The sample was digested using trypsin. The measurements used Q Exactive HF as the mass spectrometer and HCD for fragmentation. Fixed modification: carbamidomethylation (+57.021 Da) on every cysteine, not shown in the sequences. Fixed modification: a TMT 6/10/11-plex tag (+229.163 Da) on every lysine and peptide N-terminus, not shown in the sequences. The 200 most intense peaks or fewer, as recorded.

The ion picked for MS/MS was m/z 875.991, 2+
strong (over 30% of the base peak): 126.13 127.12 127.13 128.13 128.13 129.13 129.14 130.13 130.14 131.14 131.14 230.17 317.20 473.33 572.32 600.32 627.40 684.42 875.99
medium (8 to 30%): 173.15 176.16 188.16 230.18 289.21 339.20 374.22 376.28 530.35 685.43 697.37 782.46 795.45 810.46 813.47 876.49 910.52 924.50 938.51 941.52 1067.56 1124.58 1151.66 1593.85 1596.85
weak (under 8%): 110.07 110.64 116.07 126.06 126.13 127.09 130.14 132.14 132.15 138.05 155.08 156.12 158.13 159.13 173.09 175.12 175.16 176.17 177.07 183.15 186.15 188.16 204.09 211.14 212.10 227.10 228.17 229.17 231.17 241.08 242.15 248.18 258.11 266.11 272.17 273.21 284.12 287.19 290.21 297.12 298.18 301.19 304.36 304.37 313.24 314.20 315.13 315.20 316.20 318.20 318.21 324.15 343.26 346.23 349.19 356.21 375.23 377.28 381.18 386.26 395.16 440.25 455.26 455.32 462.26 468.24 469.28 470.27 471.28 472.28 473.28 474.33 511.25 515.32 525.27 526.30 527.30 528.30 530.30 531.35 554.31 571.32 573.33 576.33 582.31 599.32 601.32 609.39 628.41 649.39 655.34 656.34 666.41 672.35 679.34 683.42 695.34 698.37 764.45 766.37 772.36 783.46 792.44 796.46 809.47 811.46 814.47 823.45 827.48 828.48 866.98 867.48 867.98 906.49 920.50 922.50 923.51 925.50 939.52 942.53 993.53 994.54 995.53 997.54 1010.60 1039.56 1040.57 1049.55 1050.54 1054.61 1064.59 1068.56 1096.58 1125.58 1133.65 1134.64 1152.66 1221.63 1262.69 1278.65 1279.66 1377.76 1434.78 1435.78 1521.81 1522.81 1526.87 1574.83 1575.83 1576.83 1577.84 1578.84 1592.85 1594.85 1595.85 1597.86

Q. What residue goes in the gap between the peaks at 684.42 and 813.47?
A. Gap: 129.05 | Match: glutamate (E) | Residue mass: 129.04

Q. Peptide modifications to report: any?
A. None.

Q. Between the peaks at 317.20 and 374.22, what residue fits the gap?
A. The gap amounts to 57.02; the matching residue is glycine (G) at residue mass 57.02.

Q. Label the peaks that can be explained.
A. intact tag = 230.17; tag reporter = 129.13; tag reporter = 130.13; y5 = 684.42; tag reporter = 128.13; tag reporter = 129.14; tag reporter = 127.12; tag reporter = 131.14; tag reporter = 127.13; tag reporter = 126.13; tag reporter = 128.13; b4 = 600.32; y4 = 627.40; y2 = 473.33; a4 = 572.32; tag reporter = 130.14; tag reporter = 131.14; p(2+) = 875.99; b1 = 317.20; y9 = 1151.66; b2 = 374.22; b7 = 938.51; a6 = 782.46; p(2+) M+1 = 876.49; y6 = 813.47; b6 = 810.46; b8 = 1067.56; y1 = 376.28; y3 = 530.35; a1 = 289.21; b9 = 1124.58; y7-17 = 924.50; y6-18 = 795.45; b5 = 697.37; y7 = 941.52; PLQ internal = 339.20; y5 M+1 = 685.43; a7 = 910.52; a8 = 1039.56; y9 M+1 = 1152.66; y4 M+1 = 628.41; b4 M+1 = 601.32; b3 = 471.28; PL-28 internal = 183.15; PL internal = 211.14; b8 M+1 = 1068.56; a2 = 346.23; GP internal = 155.08; b11 = 1278.65; p-18(2+) M+1 = 867.48; a6 M+1 = 783.46; p-18(2+) = 866.98; y11 = 1377.76; PE internal = 227.10; a4 M+1 = 573.33; EPLQ internal = 468.24; intact tag M+1 = 231.17; y6 M+1 = 814.47; b6 M+1 = 811.46; b7 M+1 = 939.52; GPE internal = 284.12; y7-18 = 923.51; y9-17 = 1134.64; GP-28 internal = 127.09; y12 = 1434.78; b4-18 = 582.31; y9-18 = 1133.65; y8 = 1054.61; b9 M+1 = 1125.58; a8 M+1 = 1040.57; PLQEG internal = 525.27; PEP internal = 324.15; QE internal = 258.11; b5 M+1 = 698.37; y7-17 M+1 = 925.50; QEG internal = 315.13; b2-18 = 356.21; y7 M+1 = 942.53; tag reporter = 130.14; b2 M+1 = 375.23; tag reporter M+1 = 132.15; tag reporter = 126.13; y10-18 = 1262.69; y4-18 = 609.39; y2 M+1 = 474.33; LQ internal = 242.15; b11 M+1 = 1279.66; a9 = 1096.58; GPE-18 internal = 266.11; b10 = 1221.63; y7-18(2+) = 462.26; y6-18 M+1 = 796.46; GPG internal = 212.10; b8-17 = 1050.54; y1 M+1 = 377.28; p-18(2+) M+2 = 867.98; b6-18 = 792.44; y12 M+1 = 1435.78; b1 M+1 = 318.20; y2-18 = 455.32; GPEP internal = 381.18; y9(2+) = 576.33; b8-18 = 1049.55; y3 M+1 = 531.35; tag reporter M+1 = 132.14; b7-18 = 920.50; QEG-18 internal = 297.12; a1 M+1 = 290.21

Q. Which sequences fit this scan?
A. SGPEPLQEGPGPK
Assignment confidence: 99%

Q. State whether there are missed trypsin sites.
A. None present.

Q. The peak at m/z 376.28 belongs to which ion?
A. At m/z 376.28 the ion is y1, which denotes the last residue (K), charge 1+.